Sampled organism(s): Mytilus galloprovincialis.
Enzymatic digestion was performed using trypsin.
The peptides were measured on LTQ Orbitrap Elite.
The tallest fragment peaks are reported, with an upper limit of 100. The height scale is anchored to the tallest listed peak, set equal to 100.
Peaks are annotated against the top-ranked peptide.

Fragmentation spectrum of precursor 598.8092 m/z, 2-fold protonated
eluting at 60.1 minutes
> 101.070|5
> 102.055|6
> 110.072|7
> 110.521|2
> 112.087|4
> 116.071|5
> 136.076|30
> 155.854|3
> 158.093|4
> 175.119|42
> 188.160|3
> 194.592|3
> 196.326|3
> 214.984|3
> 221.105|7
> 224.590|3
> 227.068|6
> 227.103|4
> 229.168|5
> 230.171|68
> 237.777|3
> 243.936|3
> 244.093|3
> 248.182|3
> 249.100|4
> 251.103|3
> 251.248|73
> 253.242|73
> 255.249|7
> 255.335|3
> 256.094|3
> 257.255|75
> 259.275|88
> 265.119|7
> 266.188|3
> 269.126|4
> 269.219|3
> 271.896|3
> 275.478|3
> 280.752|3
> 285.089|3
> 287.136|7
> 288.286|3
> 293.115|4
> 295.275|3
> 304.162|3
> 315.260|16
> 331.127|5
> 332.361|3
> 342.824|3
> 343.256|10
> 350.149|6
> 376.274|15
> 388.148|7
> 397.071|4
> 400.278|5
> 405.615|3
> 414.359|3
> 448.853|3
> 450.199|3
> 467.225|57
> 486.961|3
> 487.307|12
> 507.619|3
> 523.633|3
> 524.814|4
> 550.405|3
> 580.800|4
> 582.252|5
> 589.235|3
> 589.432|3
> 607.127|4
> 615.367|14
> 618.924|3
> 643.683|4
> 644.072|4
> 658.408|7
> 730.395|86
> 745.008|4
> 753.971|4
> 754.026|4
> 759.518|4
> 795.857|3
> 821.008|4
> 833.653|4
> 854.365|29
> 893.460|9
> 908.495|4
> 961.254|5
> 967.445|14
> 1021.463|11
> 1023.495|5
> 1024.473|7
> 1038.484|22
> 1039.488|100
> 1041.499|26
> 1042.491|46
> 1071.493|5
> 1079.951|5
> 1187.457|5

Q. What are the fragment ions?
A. 101.070 immonium Q, 102.055 immonium E, 112.087 immonium R-17, 136.076 immonium Y, 158.093 y1-17, 175.119 y1, 230.171 cleaved tag, 287.136 y2-17, 304.162 y2, 315.260 a1, 331.127 internal SQD, 343.256 b1, 388.148 internal GSQD, 400.278 b2, 450.199 y3-17, 467.225 y3, 487.307 b3, 582.252 y4, 615.367 b4, 730.395 b5, 854.365 y7, 893.460 b6

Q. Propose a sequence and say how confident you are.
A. (tmt)-IGSQDYER (confident)

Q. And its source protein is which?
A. Sperm-associated antigen 17 (MGAL_10B059837, A0A8B6EU46), residues 238 to 245.

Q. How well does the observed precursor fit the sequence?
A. Calculated m/z 598.8091 implies an error of +0.2 ppm.

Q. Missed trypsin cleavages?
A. Missed sites: 0.

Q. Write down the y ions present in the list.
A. y1, y2, y3, y4 and y7.